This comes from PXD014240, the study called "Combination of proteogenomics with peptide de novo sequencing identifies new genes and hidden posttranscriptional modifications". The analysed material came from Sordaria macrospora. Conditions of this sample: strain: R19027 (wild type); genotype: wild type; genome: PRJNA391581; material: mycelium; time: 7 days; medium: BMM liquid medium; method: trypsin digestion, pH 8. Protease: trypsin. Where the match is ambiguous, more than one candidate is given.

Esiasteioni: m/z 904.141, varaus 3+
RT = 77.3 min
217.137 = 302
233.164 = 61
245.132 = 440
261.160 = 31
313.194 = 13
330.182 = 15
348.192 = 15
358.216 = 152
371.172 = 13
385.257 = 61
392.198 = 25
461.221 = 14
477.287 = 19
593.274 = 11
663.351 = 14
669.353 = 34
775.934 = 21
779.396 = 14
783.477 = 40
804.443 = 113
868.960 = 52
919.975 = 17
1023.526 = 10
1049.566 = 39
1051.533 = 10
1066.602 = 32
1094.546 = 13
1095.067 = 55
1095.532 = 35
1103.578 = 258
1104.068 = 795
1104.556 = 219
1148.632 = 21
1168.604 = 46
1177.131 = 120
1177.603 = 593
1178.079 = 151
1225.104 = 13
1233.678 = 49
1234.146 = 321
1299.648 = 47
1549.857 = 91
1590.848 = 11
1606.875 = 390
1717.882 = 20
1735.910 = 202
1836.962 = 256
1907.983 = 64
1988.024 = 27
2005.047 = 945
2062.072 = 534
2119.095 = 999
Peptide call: IMLFSGGPATEGPGMVVGPELREPIR, probability 99%
PTMs: none
Molecular formula: C120H196N32O35S2
Matched intensity: 68%
Bonds covered: 14 of 25
Protein: Protein transport protein SEC23 (SMACR_04008, A0A8S8ZPE0)
Precursor neutral mass: 2709.401 Da
Identified fragments: {"217.137": "a2", "233.164": "internal LF-CO", "245.132": "b2", "261.160": "internal LF", "330.182": "internal MVV", "348.192": "internal LFS", "358.216": "b3", "385.257": "y3", "392.198": "internal MLF", "783.477": "y6", "1049.566": "y9-NH3", "1051.533": "y21-NH3 2+", "1066.602": "y9", "1094.546": "y22-H2O 2+", "1095.067": "y22-NH3 2+", "1103.578": "y22 2+", "1104.556": "b11", "1148.632": "y10-NH3", "1168.604": "y23-NH3 2+", "1549.857": "y14", "1606.875": "y15", "1717.882": "y16-H2O", "1735.910": "y16", "1836.962": "y17", "1907.983": "y18", "1988.024": "y19-NH3", "2005.047": "y19", "2062.072": "y20", "2119.095": "y21"}